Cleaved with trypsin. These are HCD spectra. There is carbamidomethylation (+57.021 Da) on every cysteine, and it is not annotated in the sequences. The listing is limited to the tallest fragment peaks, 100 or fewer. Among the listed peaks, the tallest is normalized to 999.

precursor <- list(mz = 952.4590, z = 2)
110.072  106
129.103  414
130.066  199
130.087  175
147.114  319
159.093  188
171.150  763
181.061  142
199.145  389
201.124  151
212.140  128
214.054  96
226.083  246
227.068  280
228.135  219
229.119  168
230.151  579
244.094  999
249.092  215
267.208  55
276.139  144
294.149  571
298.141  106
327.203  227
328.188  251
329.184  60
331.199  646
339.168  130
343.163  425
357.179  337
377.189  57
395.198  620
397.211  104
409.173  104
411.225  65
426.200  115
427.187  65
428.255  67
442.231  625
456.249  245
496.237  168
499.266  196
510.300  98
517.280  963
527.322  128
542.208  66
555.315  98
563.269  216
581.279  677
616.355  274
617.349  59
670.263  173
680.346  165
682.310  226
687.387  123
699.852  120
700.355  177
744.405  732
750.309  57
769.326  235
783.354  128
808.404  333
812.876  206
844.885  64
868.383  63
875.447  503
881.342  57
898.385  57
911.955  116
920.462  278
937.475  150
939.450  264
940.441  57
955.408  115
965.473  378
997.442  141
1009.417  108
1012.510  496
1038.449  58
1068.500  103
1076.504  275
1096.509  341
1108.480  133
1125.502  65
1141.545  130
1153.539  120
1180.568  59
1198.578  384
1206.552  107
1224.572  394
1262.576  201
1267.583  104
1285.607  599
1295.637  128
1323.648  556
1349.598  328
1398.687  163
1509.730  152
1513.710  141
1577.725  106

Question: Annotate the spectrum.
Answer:
147.114 y_1
294.149 y_2
395.198 y_3
581.279 y_4
680.346 y_5
808.404 y_7
939.450 y_8
1076.504 y_9
1262.576 y_11
1349.598 y_12
1577.725 y_14
199.145 b_2
327.203 b_3
442.231 b_4
555.315 b_5
965.473 b_9
1096.509 b_10
1153.539 b_11
1224.572 b_12
1323.648 b_13
1509.730 b_14
129.103 y_1-H2O
130.087 y_1-NH3
230.151 y_2-CH4SO
276.139 y_2-H2O
331.199 y_3-CH4SO
377.189 y_3-H2O
517.280 y_4-CH4SO
563.269 y_4-H2O
687.387 y_6-CH4SO
744.405 y_7-CH4SO
875.447 y_8-CH4SO
1012.510 y_9-CH4SO
1141.545 y_10-CH4SO
1198.578 y_11-CH4SO
1285.607 y_12-CH4SO
1398.687 y_13-CH4SO
1513.710 y_14-CH4SO
844.885 y_15-NH3^2
1206.552 b_12-H2O
171.150 a_2
527.322 a_5
937.475 a_9
920.462 precursor-CH4SO^2
228.135 GAV internal
343.163 VQD internal
357.179 QDL internal
456.249 VQDL internal
110.072 immonium H
159.093 immonium W

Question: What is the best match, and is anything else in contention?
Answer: VVQDLSGEHMGAVWTM(ox)K (0.99)